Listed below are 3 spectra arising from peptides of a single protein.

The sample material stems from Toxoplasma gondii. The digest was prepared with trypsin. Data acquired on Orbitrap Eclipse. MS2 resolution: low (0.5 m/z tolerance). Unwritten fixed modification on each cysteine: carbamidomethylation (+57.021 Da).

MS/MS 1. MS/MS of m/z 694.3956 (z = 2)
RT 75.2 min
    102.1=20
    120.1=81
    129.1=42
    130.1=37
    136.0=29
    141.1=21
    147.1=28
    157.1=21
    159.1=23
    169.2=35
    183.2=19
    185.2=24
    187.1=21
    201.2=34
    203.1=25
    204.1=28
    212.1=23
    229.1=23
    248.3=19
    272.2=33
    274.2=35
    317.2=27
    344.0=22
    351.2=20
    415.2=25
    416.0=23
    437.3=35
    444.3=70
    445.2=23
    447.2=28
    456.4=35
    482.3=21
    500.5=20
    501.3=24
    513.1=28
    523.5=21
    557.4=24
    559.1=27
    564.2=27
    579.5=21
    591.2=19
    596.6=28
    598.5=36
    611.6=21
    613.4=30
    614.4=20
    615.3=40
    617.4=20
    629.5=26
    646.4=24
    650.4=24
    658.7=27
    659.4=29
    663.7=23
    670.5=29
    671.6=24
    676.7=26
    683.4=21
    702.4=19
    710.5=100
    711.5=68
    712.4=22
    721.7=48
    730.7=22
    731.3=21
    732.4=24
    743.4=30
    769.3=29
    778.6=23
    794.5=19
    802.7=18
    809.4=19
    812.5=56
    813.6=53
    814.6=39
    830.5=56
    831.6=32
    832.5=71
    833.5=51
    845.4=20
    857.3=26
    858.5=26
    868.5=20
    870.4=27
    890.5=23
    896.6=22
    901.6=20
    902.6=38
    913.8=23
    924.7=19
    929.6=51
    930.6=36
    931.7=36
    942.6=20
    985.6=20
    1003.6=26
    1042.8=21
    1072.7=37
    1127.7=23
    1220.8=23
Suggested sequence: APFSDTVLLPVTK
Est. probability: 99%
Matched peaks:
147.1 → y1
248.3 → y2
444.3 → y4
557.4 → y5
670.5 → y6
985.6 → y9
1072.7 → y10
169.2 → b2
129.1 → y1-18
141.1 → a2
120.1 → imm(F)
445.2 → y4 isotope

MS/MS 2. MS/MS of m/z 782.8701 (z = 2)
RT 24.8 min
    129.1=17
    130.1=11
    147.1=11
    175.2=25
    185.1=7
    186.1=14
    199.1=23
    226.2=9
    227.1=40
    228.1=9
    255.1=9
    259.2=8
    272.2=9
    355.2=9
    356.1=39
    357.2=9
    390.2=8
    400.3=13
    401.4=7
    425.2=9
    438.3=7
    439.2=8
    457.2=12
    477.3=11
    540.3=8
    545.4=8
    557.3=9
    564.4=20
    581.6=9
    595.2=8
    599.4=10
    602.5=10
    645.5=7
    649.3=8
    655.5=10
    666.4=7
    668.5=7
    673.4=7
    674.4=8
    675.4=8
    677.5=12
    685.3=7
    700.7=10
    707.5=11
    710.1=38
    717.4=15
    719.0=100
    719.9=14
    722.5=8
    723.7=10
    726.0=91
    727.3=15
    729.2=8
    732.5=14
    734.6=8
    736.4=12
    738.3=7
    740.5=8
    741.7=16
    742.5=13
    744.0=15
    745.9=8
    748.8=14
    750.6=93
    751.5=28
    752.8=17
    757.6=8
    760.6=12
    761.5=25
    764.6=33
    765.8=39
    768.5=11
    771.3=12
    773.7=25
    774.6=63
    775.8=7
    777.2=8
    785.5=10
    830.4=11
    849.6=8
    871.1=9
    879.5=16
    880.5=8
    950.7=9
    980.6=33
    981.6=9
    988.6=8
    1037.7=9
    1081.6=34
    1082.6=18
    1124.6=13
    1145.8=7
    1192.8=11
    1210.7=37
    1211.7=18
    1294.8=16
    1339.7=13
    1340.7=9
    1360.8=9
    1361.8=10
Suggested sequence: GAPEETTDSLSSTAAK
Est. probability: 99%
Matched peaks:
147.1 → y1
390.2 → y4
477.3 → y5
564.4 → y6
677.5 → y7
764.6 → y8
879.5 → y9
980.6 → y10
1081.6 → y11
1210.7 → y12
1339.7 → y13
719.0 → y14^2+
129.1 → b2
226.2 → b3
355.2 → b4
272.2 → y3-17
710.1 → y14-18^2+
668.5 → b7-18
557.3 → a6
880.5 → y9 isotope
981.6 → y10 isotope
1082.6 → y11 isotope
1211.7 → y12 isotope
1340.7 → y13 isotope

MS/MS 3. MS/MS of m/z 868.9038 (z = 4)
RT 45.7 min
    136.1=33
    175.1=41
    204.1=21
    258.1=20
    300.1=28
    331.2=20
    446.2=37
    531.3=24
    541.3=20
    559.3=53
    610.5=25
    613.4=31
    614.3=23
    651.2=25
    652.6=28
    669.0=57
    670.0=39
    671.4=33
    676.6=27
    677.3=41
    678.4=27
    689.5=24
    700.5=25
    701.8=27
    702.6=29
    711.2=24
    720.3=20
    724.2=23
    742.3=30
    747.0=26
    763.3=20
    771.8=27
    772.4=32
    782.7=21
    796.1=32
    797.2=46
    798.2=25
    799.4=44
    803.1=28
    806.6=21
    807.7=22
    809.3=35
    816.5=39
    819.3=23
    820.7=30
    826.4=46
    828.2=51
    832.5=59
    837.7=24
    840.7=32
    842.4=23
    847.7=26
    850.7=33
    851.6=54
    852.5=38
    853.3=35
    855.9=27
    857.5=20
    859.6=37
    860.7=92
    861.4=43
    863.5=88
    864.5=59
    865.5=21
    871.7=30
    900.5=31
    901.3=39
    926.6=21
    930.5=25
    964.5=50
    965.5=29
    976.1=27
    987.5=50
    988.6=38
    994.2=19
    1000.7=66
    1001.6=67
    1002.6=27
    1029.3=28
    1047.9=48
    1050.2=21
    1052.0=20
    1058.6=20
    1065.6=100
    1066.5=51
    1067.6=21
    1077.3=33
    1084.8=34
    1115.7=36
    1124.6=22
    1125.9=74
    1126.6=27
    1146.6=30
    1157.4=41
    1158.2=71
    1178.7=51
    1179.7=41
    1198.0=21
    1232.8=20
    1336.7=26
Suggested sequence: FPQASGASAVGAVHASESTDEVAASSAGASTSHNSAR
Est. probability: 99%
Matched peaks:
175.1 → y1
671.4 → y6
772.4 → y7
930.5 → y9
987.5 → y10
1058.6 → y11
1232.8 → y13
652.6 → y14^2+
531.3 → b5
676.6 → b15^2+
828.2 → b18^2+
1000.7 → b21^2+
1050.2 → b22^2+
842.4 → y8-17
859.6 → y18^2+ or y8
988.6 → y10 isotope

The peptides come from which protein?
Isoleucyl-tRNA synthetase, putative (TGME49_277030, S8GAR3).